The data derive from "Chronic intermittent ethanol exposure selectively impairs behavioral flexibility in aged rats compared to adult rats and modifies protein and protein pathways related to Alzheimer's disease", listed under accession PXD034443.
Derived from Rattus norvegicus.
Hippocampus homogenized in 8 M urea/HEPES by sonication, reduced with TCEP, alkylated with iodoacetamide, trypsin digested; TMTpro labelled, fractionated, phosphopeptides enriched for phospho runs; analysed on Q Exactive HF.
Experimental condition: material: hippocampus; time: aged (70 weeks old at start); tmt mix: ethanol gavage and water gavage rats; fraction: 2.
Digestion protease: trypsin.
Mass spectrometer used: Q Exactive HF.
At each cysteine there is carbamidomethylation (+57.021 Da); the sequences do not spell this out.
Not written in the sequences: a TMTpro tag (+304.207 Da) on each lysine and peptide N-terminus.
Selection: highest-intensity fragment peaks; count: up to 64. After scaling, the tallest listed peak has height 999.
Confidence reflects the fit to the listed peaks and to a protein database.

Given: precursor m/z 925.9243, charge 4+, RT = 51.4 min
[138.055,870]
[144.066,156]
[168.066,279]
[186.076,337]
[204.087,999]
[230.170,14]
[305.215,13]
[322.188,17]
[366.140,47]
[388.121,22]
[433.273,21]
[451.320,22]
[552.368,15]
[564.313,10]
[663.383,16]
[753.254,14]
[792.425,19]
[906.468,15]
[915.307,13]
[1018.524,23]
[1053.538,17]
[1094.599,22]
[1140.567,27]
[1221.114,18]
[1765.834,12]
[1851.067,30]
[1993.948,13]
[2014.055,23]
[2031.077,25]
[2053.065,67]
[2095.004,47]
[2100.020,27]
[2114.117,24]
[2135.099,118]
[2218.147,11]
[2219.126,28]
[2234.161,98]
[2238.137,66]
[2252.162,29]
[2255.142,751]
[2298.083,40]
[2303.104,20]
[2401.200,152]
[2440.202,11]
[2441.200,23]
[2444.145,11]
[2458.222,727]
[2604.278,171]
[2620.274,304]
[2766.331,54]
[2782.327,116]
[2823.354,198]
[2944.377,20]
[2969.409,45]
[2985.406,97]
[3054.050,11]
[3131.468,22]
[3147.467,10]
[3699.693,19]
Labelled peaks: [(322.188, "y2+ +FR"), (1765.834, "b13+"), (1993.948, "b15+ +ID"), (305.215, "whole tag")]
Sequences that fit:
- TMTNERPEENTSAIDGAGEEADFHQASADFR [weak]
Precursor neutral mass: 3699.668 Da